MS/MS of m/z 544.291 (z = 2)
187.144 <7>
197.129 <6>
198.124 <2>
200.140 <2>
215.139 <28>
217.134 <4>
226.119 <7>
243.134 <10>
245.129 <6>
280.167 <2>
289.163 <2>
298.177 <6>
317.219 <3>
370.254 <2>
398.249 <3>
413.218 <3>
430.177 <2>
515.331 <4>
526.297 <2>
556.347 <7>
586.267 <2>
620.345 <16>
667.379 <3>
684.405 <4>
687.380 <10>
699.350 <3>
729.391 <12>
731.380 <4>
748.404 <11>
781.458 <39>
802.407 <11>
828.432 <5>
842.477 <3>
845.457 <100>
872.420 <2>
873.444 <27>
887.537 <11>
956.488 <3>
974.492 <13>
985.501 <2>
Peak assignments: 289.163 [y3 +GGR], 515.331 [y5 +LL], 687.380 [y7 +GD], 802.407 [y8 +D], 873.444 [y9 +A], 974.492 [y10 +T], 215.139 [b2 +IT], 956.488 [y10-H2O], 197.129 [b2-H2O], 187.144 [a2]
Putative peptide: ITADGDLLGGR
Probability correct: 0.99
Close rivals: -
Modified residues: none
Molecular formula: C45H78N14O17
Calculated monoisotopic mass: 1086.5669 Da
Neutral mass: 1086.567 Da
Residues the ladder does not order: G5-D6, G9-R11

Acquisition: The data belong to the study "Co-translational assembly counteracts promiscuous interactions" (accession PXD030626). Organism: Saccharomyces cerevisiae. Experimental condition: material: affinity pull-down eluate. Cleaved with trypsin. Acquisition instrument: Orbitrap Fusion Lumos. Where isotope peaks gave a fragment's charge, it was converted to its singly charged m/z.